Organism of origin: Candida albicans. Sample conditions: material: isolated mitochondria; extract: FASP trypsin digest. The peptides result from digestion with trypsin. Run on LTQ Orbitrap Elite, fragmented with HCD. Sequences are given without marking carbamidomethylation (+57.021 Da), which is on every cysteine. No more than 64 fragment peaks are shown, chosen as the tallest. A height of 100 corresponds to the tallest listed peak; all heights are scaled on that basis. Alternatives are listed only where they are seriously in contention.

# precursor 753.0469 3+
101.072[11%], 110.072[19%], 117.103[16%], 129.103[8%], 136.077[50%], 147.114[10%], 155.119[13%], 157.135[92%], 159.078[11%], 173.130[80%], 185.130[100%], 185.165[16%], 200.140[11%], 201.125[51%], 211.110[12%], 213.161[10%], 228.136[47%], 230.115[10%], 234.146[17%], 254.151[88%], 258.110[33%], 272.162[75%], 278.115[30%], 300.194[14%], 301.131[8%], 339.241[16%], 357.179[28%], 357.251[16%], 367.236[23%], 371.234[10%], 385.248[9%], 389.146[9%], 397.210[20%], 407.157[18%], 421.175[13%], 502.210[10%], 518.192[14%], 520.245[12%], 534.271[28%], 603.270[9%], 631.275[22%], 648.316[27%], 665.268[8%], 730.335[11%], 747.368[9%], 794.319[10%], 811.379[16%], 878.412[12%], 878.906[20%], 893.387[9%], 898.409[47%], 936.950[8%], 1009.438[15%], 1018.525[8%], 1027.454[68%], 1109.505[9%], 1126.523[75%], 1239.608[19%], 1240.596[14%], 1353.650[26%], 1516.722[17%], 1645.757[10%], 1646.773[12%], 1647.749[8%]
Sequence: LASIVQEYNIVESYNHYSK (99%)
Formula: C102H153N25O33
Bond coverage: 16 of 18
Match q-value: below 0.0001
Organism: Candida albicans
Interpreted peaks: 147.114 is y1 +K | 234.146 is y2 +S | 397.210 is y3 +Y | 534.271 is y4 +H | 648.316 is y5 +N | 811.379 is y6 +Y | 898.409 is y7 +S | 1027.454 is y8 +E | 1126.523 is y9 +V | 1239.608 is y10 +I | 1353.650 is y11 +N | 1516.722 is y12 +Y | 1645.757 is y13 +E | 936.950 is y15²⁺ +VQ | 185.130 is b2 +LA | 272.162 is b3 +S | 385.248 is b4 +I | 1018.525 is b9 | 129.103 is y1-H2O | 1009.438 is y8-H2O | 1109.505 is y9-NH3 | 878.412 is y14-H2O²⁺ | 878.906 is y14-NH3²⁺ | 254.151 is b3-H2O | 367.236 is b4-H2O | 157.135 is a2 | 357.251 is a4 | 747.368 is prec-NH3³⁺ | 159.078 is internal AS | 173.130 is internal SI-CO | 185.165 is internal IV-CO | 200.140 is internal VQ-CO | 201.125 is internal SI | 213.161 is internal IV | 228.136 is internal VQ | 230.115 is internal QE-CO | 258.110 is internal QE | 278.115 is internal YN | 300.194 is internal SIV | 301.131 is internal HY | 357.179 is internal VQE | 371.234 is internal ASIV | 389.146 is internal EYN-H2O | 407.157 is internal EYN | 421.175 is internal QEY | 502.210 is internal SYNH | 520.245 is internal VQEY | 101.072 is imm. Q | 110.072 is imm. H | 136.077 is imm. Y | 1646.773 is y13 iso1